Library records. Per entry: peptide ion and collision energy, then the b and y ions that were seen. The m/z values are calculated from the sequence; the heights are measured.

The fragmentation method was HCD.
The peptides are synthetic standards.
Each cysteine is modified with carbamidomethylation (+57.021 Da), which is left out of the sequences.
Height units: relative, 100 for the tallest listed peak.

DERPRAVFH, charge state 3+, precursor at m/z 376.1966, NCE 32
156.077 100 y1
303.145 13 y2
327.670 15 b5^2
363.188 16 b6^2
363.706 30 y6^2
401.178 7 b3
412.722 24 b7^2
441.756 6 y7^2
473.251 9 y4
486.257 13 b8^2
824.437 6 b7

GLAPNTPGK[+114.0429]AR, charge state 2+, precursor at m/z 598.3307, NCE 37
171.113 26 b2
175.119 7 y1
242.150 4 b3
246.156 3 y2
321.688 9 y5^2
477.759 16 y8^2
488.294 4 y3
545.315 9 y4
642.368 100 y5
743.416 27 y6
857.459 29 y7
954.512 46 y8
1025.549 5 y9

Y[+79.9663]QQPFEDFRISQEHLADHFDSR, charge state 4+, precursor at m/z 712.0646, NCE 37
175.119 8 y1
221.107 2 y5^3
262.151 100 y2
331.156 5 y5^2
372.096 51 b2
377.178 5 y3
388.670 2 y6^2
424.188 2 y7^2
480.730 7 y8^2
500.154 19 b3
524.246 8 y4
549.260 10 y9^2
613.781 2 y10^2
619.971 14 y15^3
658.314 4 y16^3
661.305 52 y5
701.328 3 y17^3
721.326 4 y12^2
750.351 16 y18^3
776.332 21 y6
777.868 3 y13^2
782.701 43 y19^3
847.369 51 y7
855.919 2 y14^2
929.453 15 y15^2
960.453 28 y8
986.967 6 y16^2
1051.488 11 y17^2
1097.512 5 y9
1125.022 14 y18^2